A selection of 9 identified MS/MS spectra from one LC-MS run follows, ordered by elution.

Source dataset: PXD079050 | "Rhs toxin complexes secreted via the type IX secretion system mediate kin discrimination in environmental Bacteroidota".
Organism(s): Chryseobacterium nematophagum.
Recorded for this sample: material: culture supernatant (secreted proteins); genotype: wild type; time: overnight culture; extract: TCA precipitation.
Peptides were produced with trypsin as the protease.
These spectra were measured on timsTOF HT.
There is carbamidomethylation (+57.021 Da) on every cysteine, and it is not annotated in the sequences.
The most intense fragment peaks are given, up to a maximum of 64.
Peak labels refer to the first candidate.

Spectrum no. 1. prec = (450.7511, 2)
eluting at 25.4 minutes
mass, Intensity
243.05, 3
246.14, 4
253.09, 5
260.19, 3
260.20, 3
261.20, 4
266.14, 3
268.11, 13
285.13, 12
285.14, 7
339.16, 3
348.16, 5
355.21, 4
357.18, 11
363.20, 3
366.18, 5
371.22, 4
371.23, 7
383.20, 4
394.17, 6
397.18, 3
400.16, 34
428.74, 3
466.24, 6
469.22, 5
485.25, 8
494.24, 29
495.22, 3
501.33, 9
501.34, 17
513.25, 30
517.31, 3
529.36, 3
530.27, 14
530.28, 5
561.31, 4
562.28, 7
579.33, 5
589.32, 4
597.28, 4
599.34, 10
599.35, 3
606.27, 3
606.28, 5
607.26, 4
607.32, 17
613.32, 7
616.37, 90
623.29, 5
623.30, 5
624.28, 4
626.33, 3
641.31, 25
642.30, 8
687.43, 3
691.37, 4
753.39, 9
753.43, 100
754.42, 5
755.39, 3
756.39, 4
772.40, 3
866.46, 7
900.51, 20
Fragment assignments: y6 at 753.43; y5 at 616.37; b3 at 400.16; b4 at 513.25; int(HDLQ) at 494.24; b5 at 641.31; y4 at 501.34; int(DLQ) at 357.18; y5-NH3 at 599.34; a4 at 485.25; b2 at 285.14; y3-NH3 at 371.23; b5-H2O at 623.30; int(HDL) at 366.18; int(HD) at 253.09; b5-NH3 at 624.28; y2 at 260.20
Match: FHDLQIK
Probability correct: 0.99
Organism: Chryseobacterium nematophagum
Measured neutral mass: 899.488 Da

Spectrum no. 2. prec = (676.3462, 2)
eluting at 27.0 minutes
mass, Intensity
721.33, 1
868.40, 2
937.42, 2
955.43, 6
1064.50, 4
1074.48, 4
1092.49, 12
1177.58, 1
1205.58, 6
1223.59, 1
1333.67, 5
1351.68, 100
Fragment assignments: precursor at 1351.68; b10 at 1092.49; b11 at 1205.58; b9 at 955.43; a10 at 1064.50; b10-H2O at 1074.48; b9-H2O at 937.42; b8 at 868.40; a11 at 1177.58; b7 at 721.33
Match: RDSGGFTFSHIK
Probability correct: 0.90
Measured neutral mass: 1350.678 Da

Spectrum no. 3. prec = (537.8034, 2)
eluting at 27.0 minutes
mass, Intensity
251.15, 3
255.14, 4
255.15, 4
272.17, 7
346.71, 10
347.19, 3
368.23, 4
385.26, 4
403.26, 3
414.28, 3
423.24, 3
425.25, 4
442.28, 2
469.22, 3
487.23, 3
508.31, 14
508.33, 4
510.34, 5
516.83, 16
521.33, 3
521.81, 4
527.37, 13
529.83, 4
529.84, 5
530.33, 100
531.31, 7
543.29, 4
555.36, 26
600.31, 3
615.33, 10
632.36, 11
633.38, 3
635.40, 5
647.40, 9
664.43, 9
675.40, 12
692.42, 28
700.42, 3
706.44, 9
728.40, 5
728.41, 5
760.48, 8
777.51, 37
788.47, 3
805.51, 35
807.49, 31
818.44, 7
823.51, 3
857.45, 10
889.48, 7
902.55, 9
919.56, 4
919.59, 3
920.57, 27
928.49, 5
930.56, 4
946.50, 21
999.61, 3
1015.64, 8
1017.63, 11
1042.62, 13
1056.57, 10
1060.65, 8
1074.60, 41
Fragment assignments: precursor at 1074.60; y9 at 946.50; y6 at 632.36; b8 at 857.45; b6 at 615.33; y7 at 818.44; y8 at 889.48; y5 at 531.31; b9 at 928.49; b7 at 728.41; y3 at 347.19; a7 at 700.42
Match: KGAWTALEAK
Probability correct: 0.90
Measured neutral mass: 1073.592 Da

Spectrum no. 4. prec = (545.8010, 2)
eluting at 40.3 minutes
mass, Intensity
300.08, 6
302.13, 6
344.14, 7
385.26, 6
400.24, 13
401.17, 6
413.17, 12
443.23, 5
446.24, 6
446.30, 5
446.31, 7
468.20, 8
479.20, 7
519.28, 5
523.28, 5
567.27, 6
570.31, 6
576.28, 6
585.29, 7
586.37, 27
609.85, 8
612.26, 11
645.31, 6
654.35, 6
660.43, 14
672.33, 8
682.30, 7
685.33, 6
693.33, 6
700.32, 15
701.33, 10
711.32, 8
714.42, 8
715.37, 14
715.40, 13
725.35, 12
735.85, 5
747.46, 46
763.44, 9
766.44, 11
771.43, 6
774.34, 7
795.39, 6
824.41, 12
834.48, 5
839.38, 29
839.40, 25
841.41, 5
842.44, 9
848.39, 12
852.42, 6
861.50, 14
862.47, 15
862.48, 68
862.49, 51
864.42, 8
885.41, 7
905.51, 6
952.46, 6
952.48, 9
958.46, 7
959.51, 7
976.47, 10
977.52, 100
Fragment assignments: y9 at 977.52; y8 at 862.48; y7 at 747.46; y6 at 660.43; b4-H2O at 413.17; b3 at 344.14; y9-H2O at 959.51; b6 at 645.31; y4 at 446.30
Match: IDDSITSVLK
Probability correct: 0.99
Organism: Chryseobacterium nematophagum
Measured neutral mass: 1089.587 Da

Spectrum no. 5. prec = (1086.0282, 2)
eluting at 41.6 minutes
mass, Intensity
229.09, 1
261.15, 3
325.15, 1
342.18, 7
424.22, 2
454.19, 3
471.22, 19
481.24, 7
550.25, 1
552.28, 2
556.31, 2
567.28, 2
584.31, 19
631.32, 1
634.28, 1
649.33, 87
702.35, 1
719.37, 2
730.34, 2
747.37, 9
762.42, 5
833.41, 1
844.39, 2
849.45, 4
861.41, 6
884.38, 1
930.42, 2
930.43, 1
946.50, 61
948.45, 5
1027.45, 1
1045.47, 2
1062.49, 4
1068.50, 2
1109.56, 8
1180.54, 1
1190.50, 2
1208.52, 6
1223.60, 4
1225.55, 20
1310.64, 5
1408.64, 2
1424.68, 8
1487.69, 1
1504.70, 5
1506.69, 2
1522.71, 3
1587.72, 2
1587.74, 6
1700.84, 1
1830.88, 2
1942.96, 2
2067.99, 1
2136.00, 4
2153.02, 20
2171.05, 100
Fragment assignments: precursor at 2171.05; y7 at 649.33; y10 at 946.50; b10 at 1225.55; b5 at 584.31; b4 at 471.22; b6 at 747.37; y11 at 1109.56; y14 at 1424.68; y5 at 481.24; b3 at 342.18; y15 at 1587.74; b10-NH3 at 1208.52; b7 at 861.41; y8 at 762.42; y13 at 1310.64; b13-H2O at 1504.70; b8 at 948.45; b9 at 1062.49; y12 at 1223.60; y9 at 849.45; b4-NH3 at 454.19; b13 at 1522.71; y3 at 261.15; y6 at 552.28; y4 at 424.22; b6-NH3 at 730.34; y18 at 1942.96; a6 at 719.37; a5 at 556.31; b5-NH3 at 567.28; b7-NH3 at 844.39; y16 at 1700.84; b8-H2O at 930.43; b2 at 229.09; b3-NH3 at 325.15; a7 at 833.41
Match: NNIEIYNSNYPSLPAGYGGK
Probability correct: 0.99
Organism: Chryseobacterium nematophagum
Measured neutral mass: 2170.042 Da

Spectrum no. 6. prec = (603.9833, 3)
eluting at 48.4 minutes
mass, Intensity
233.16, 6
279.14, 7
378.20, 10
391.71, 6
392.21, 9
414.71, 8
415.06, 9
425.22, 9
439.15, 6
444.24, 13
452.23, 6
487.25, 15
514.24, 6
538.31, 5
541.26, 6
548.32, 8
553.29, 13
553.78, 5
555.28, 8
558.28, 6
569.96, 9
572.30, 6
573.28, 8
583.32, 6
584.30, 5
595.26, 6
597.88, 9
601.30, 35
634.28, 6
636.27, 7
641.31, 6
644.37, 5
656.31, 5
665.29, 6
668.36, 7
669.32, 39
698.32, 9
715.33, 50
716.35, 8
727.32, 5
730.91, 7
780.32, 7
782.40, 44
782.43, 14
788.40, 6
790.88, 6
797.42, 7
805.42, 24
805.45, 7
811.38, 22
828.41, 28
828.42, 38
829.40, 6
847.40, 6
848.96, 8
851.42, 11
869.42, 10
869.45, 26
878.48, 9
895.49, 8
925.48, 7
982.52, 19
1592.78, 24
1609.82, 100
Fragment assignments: y14 at 1609.82; y6 at 715.33; int(PTDLQN) at 669.32; y7 at 828.42; y5 at 601.30; b8 at 869.45; y14-NH3 at 1592.78; y14++ at 805.42; y7-NH3 at 811.38; b9 at 982.52; y4 at 487.25; b8-H2O at 851.42; y6-NH3 at 698.32; y7++ at 414.71; int(PTDLQ) at 555.28
Match: SLPTDLQNLINNPENK
Probability correct: 0.90
Measured neutral mass: 1808.928 Da

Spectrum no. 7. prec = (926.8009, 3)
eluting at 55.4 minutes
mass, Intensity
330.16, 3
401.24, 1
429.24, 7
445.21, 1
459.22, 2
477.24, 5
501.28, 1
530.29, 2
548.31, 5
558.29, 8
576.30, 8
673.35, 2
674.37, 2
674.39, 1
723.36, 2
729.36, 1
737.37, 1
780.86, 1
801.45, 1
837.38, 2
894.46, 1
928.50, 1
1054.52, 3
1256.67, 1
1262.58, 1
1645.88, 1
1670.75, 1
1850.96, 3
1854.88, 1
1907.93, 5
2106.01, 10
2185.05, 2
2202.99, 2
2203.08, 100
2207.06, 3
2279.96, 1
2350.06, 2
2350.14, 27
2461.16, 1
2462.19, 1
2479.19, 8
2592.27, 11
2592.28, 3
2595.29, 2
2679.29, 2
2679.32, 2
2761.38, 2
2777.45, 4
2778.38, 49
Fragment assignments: y18 at 2203.08; precursor at 2778.38; y19 at 2350.14; y21 at 2592.27; y17 at 2106.01; y20 at 2479.19; b5 at 576.30; b5-H2O at 558.29; b4 at 429.24; a5 at 548.31; y15 at 1907.93; int(SLEF) at 477.24; int(SLE) at 330.16; b6 at 673.35; y5 at 723.36; y18-H2O at 2185.05; y22 at 2679.29; y20-H2O at 2461.16; a4 at 401.24; y20-NH3 at 2462.19; y12++ at 780.86
Match: VSLEFPPTPIHQYFNGIDHFYTR
Probability correct: 0.90
Measured neutral mass: 2777.381 Da

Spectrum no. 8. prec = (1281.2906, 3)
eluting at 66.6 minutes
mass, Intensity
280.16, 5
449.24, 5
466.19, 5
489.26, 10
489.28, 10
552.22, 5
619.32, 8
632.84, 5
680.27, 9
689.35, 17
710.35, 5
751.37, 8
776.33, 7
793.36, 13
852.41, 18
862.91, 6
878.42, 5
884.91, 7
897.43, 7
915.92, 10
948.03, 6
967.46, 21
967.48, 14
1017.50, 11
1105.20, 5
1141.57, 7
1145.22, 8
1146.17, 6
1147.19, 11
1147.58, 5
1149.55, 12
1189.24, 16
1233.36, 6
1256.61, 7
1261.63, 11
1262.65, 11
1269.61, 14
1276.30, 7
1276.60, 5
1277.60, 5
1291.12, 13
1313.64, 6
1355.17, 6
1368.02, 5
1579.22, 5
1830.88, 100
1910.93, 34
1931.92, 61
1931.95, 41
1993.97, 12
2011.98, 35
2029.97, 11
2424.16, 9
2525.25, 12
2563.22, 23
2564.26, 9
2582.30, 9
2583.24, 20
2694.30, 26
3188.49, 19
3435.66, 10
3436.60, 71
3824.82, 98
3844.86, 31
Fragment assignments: y17 at 1830.88; y18 at 1931.92; b19 at 2011.98; b18 at 1910.93; y26 at 2694.30; y25-H2O at 2563.22; y8 at 852.41; y7 at 689.35; y25++ at 1291.12; b6 at 793.36; b19-H2O at 1993.97; b11 at 1261.63; y5 at 489.26; b5 at 680.27; b6-NH3 at 776.33; int(TFVT) at 449.24; b4 at 552.22
Match: WYDSQIGGQLLGTGSTFVTPSITNTTTYYAEAAAEK
Probability correct: 0.90
Organism: Chryseobacterium nematophagum
Measured neutral mass: 3840.850 Da

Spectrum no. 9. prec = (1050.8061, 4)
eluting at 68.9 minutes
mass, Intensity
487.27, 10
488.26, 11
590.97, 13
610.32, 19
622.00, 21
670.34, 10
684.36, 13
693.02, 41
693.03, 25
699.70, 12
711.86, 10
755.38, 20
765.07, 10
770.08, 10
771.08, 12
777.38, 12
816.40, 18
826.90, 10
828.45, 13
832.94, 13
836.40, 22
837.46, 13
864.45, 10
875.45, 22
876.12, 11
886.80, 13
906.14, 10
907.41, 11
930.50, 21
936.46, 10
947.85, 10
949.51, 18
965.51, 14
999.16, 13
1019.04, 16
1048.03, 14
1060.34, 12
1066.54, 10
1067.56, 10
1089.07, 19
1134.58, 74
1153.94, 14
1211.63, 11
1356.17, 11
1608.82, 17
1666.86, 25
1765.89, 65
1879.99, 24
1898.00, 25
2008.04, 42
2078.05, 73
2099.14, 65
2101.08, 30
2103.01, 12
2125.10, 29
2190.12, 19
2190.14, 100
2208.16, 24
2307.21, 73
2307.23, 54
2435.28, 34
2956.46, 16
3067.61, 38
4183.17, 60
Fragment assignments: b21-H2O at 2190.14; y10 at 1134.58; b22 at 2307.21; b20-NH3 at 2078.05; y16 at 1765.89; b19 at 2008.04; b23 at 2435.28; y15 at 1666.86; b18 at 1879.99; b21 at 2208.16; y7 at 836.40; b17-NH3++ at 875.45; b14++ at 755.38; y8 at 949.51; b15 at 1608.82; b20++ at 1048.03; b10 at 1066.54
Match: IPNATNINEVKEADVASLQSIVQVGTFNIANLQYVDSPK
Probability correct: 0.90
Organism: Chryseobacterium nematophagum
Measured neutral mass: 4199.195 Da